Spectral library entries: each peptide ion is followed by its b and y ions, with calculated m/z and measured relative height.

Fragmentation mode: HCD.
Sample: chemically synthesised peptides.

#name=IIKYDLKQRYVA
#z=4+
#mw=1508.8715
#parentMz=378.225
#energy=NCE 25
Ion m/z, abundance [%], ion
466.2697, 100, y11+++
578.3115, 87, y9++
642.3589, 67, y10++
439.2664, 53, y7++
636.3464, 18, y5
428.5751, 17, y10+++
633.3607, 9, b5
496.7798, 8, y8++
382.7243, 7, y6++
441.2591, 5, b10+++
227.1754, 4, b2
474.2819, 4, b11+++
508.2878, 4, y4
764.4413, 4, y6
189.1234, 2, y2
877.5254, 2, y7
992.5524, 2, y8
386.9046, 1, b9+++
661.3850, 1, b10++
END

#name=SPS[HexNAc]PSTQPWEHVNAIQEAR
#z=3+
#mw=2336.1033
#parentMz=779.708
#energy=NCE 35
Ion m/z, abundance [%], ion
1449.7234, 100, y12
801.4213, 74, y7
185.0921, 66, b2
1037.5487, 62, y9
725.3653, 58, y12++
931.9608, 57, y16++
900.4897, 46, y8
1166.5913, 34, y10
246.1561, 26, y2
503.2572, 23, y4
687.3784, 19, y6
175.1190, 16, y1
616.3413, 13, y5
883.4344, 12, y15++
375.1987, 11, y3
1352.6705, 11, y11
519.2780, 10, y9++
839.9185, 5, y14++
676.8389, 4, y11++
END

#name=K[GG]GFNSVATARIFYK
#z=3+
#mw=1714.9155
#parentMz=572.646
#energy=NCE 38
Ion m/z, abundance [%], ion
969.5516, 100, y8
898.5145, 44, y7
147.1128, 39, y1
737.3961, 28, y13++
310.1761, 27, y2
648.3100, 25, b5
1068.6200, 21, y9
797.4669, 19, y6
447.2350, 15, b3
635.3511, 15, y11++
1155.6521, 15, y10
708.8853, 14, y12++
457.2445, 12, y3
485.2794, 10, y8++
578.3297, 10, y10++
300.1666, 8, b2
561.2780, 8, b4
573.8044, 8, b10++
726.4297, 7, y5
534.8137, 6, y9++
1269.6949, 6, y11
570.3286, 5, y4
449.7609, 4, y7++
747.3784, 4, b6
919.4632, 4, b8
399.2371, 3, y6++
1473.7849, 2, y13
END

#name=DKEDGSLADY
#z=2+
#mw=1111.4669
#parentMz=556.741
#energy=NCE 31
Ion m/z, abundance [%], ion
182.0812, 100, y1
297.1081, 72, y2
931.4003, 48, b9
745.3363, 26, b7
632.2522, 24, b6
816.3734, 22, b8
488.1987, 15, b4
373.1718, 14, b3
244.1292, 7, b2
368.1452, 6, y3
545.2202, 5, b5
408.6903, 2, b8++
481.2293, 2, y4
END

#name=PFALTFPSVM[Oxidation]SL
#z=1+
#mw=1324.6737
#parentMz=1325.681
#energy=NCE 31
Ion m/z, abundance [%], ion
649.3225, 100, y6
316.1656, 68, b3
245.1284, 26, b2
429.2496, 22, b4
530.2973, 20, b5
796.3909, 20, y7
366.1693, 18, y3
677.3657, 18, b6
465.2378, 12, y4
132.1019, 4, y1
END

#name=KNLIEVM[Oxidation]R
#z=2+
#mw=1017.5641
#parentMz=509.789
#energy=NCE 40
Ion m/z, abundance [%], ion
175.1190, 100, y1
550.2654, 58, y4
663.3494, 58, y5
356.2292, 50, b3
243.1452, 42, b2
776.4335, 38, y6
890.4764, 35, y7
421.2228, 27, y3
598.3559, 8, b5
END

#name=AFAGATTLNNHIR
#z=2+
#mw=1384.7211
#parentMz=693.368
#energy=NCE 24
Ion m/z, abundance [%], ion
584.3151, 100, y11++
968.5272, 62, y8
548.7965, 50, y10++
219.1128, 38, b2
653.3478, 38, y5
867.4796, 38, y7
1096.5858, 38, y10
418.2085, 25, b5
766.4318, 25, y6
1167.6229, 25, y11
175.1190, 12, y1
288.2030, 12, y2
290.1499, 12, b3
657.8493, 12, y12++
1039.5643, 12, y9
END

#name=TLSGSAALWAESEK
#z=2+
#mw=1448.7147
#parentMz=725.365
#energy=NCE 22
Ion m/z, abundance [%], ion
1235.5902, 100, y12
215.1390, 46, b2
749.3464, 29, y6
933.4677, 28, y8
862.4305, 22, y7
1148.5582, 22, y11
618.2988, 20, y12++
1004.5048, 16, y9
563.2672, 15, y5
1091.5367, 9, y10
302.1711, 8, b3
363.1874, 8, y3
492.2300, 8, y4
701.3828, 6, b8
588.2988, 5, b7
517.2617, 4, b6
674.8408, 4, y13++
887.4622, 4, b9
147.1128, 2, y1
1087.5419, 2, b11
446.2245, 1, b5
1174.5739, 1, b12
END

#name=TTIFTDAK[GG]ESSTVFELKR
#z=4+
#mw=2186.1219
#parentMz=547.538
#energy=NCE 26
Ion m/z, abundance [%], ion
624.6548, 100, y15+++
662.3495, 91, y16+++
862.9443, 52, y14++
203.1026, 39, b2
598.3195, 39, y10++
575.6320, 29, y14+++
812.4205, 26, y13++
936.4785, 26, y15++
533.7982, 20, y9++
298.1799, 18, y7+++
503.6071, 16, y12+++
692.4090, 16, y5
719.3884, 14, y11++
696.0320, 12, y17+++
754.9070, 12, y12++
479.9281, 10, y11+++
490.2822, 10, y8++
541.9494, 10, y13+++
346.7081, 5, y5++
416.2980, 4, y3
545.3406, 4, y4
791.4774, 4, y6
END

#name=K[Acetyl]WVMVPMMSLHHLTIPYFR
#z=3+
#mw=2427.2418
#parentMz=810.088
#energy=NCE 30
Ion m/z, abundance [%], ion
871.9471, 100, y14++
1036.5358, 40, y17++
987.0015, 34, y16++
357.1921, 31, b2
921.4813, 27, y15++
456.2605, 25, b3
582.3035, 17, y4
1046.5781, 17, y8
909.5193, 12, y7
1183.6371, 11, y9
796.4352, 9, y6
587.3010, 8, b4
1129.5754, 7, y18++
695.3875, 5, y5
1383.7532, 5, y11
592.3222, 4, y9++
757.9005, 4, y12++
1742.8870, 4, y14
1296.7212, 3, y10
686.3694, 2, b5
692.3802, 2, y11++
523.7927, 1, y8++
823.4207, 1, y13++
END

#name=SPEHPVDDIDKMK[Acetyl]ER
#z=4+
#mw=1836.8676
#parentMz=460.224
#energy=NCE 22
Ion m/z, abundance [%], ion
584.2858, 100, y14+++
463.2344, 67, y11+++
596.2874, 42, y9++
551.9349, 36, y13+++
694.3480, 33, y11++
481.2604, 13, y7++
538.7739, 12, y8++
451.1936, 10, b4
508.9207, 10, y12+++
605.3076, 9, y4
474.2671, 7, y3
185.0921, 6, b2
324.1610, 6, b6++
367.2049, 6, y5++
424.7184, 6, y6++
175.1190, 4, y1
381.6745, 4, b7++
645.8215, 4, y10++
303.1574, 3, y4++
439.1880, 3, b8++
762.8774, 2, y12++
553.2435, 1, b10++
733.4025, 1, y5
877.3687, 1, b8
END

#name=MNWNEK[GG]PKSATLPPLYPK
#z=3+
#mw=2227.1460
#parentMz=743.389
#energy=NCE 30
Ion m/z, abundance [%], ion
714.4185, 100, y6
244.1656, 88, y2
246.0907, 47, b2
992.0386, 42, y16++
898.9989, 35, y15++
357.7129, 22, y6++
407.2289, 21, y3
841.9774, 17, y14++
1311.7671, 15, y12
617.3657, 14, y5
1049.0601, 14, y17++
147.1128, 13, y1
777.4561, 13, y13++
1086.6194, 12, y10
827.5026, 9, y7
928.5502, 9, y8
656.3872, 8, y12++
432.1700, 7, b3
999.5873, 7, y9
675.2555, 4, b5
911.4694, 3, b15++
END